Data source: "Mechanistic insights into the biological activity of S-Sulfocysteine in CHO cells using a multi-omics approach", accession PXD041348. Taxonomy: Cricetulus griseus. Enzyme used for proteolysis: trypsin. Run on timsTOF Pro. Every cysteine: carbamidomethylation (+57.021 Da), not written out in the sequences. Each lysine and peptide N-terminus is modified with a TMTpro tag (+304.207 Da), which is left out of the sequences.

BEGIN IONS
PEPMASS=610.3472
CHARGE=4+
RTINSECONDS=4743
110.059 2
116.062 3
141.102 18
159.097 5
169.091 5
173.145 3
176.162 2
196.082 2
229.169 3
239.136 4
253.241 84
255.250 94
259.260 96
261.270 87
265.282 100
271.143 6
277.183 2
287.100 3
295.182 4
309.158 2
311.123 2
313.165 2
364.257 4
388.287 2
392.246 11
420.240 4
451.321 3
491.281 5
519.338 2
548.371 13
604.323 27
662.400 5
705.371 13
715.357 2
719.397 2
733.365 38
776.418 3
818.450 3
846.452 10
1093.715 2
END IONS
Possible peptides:
#1 SPDELPATGGDGGKPK (probable)
Chemical formula: C88[13C]21H179N21[15N]6O34 | Theoretical neutral mass: 2437.3634 Da | Explained intensity: 19% | Bonds covered: 7 of 15 | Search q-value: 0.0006 | Precursor neutral mass: 2437.360 Da | Residues whose order the peaks leave open: P2-D3, P6-T8, G9-K14
Annotation:
m/z 364.26: a1
m/z 392.25: b1
m/z 451.32: y1
m/z 548.37: y2
m/z 604.32: b3
m/z 662.40: y8^2
m/z 705.37: a4
m/z 715.36: b4-H2O
m/z 733.37: b4
m/z 846.45: b5